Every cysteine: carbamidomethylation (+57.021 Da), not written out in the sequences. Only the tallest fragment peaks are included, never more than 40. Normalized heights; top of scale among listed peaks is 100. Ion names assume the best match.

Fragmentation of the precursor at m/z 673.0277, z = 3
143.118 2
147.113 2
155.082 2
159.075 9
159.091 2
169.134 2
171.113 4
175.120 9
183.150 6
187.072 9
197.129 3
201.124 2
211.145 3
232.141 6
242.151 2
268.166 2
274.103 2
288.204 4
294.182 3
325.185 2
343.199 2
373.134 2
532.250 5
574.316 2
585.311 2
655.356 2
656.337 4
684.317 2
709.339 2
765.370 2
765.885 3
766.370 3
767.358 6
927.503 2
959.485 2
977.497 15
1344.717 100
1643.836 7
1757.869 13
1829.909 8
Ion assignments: 147.11 -> y1, 294.18 -> y2, 767.36 -> y7, 977.50 -> y9, 171.11 -> b2, 242.15 -> b3, 343.20 -> b4, 927.50 -> b9, 959.49 -> y9-H2O, 325.19 -> b4-H2O, 143.12 -> a2
Possible sequences:
1. LGATPIVM(ox)QLPIGTEADFK (0.90)
Monoisotopic mass: 2016.0602 Da | Error: +0.5 ppm | Bond coverage: 8 of 18 | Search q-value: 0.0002 | From protein: Elongation factor G (fusA1, A0ABY3Z3I9) | Residues the ladder does not order: L1-G2, P5-Q9, P11-I12, G13-D17

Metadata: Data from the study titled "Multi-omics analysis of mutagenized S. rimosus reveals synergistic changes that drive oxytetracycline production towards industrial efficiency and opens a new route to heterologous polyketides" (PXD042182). Organism of origin: Streptomyces rimosus subsp. rimosus. Experimental condition: material: cells. The proteins had been digested by trypsin. Run on Q Exactive HF. Fragment peaks have been charge-reduced to 1+ wherever their charge could be determined.